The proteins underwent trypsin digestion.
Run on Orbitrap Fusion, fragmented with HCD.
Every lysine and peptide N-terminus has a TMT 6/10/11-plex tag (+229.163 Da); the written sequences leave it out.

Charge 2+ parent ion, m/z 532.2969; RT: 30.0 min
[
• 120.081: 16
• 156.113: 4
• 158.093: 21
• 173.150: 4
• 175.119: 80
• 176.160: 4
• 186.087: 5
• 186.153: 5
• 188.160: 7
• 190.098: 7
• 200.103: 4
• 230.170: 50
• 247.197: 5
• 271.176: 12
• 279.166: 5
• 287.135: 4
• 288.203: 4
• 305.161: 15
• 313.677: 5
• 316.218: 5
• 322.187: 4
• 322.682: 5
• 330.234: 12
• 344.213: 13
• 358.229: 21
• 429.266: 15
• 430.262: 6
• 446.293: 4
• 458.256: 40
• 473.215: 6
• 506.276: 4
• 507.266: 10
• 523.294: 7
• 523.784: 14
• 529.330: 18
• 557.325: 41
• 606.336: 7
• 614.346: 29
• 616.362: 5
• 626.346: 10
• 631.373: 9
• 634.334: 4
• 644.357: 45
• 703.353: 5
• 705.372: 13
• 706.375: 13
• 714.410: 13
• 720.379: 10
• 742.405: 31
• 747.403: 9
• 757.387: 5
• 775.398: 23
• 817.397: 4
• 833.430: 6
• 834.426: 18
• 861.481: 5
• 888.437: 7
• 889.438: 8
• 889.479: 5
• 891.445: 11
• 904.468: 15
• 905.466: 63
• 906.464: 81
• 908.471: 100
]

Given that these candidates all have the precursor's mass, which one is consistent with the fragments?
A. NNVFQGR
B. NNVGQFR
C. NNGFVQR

B fits best. Matched fragment ions of the b and y series: 8 for A, 11 for B and 6 for C.

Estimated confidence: very high
Peak annotations: [(120.081, "imm. F"), (158.093, "y1-NH3"), (175.119, "y1"), (230.170, "intact tag"), (305.161, "y2-NH3"), (316.218, "a1"), (322.187, "y2"), (344.213, "b1"), (430.262, "a2"), (458.256, "b2"), (507.266, "y4"), (523.294, "parent-H2O(2+)"), (523.784, "parent-NH3(2+)"), (529.330, "a3"), (557.325, "b3"), (606.336, "y5"), (614.346, "b4"), (703.353, "y6-NH3"), (714.410, "a5"), (720.379, "y6"), (742.405, "b5"), (861.481, "a6"), (889.479, "b6")]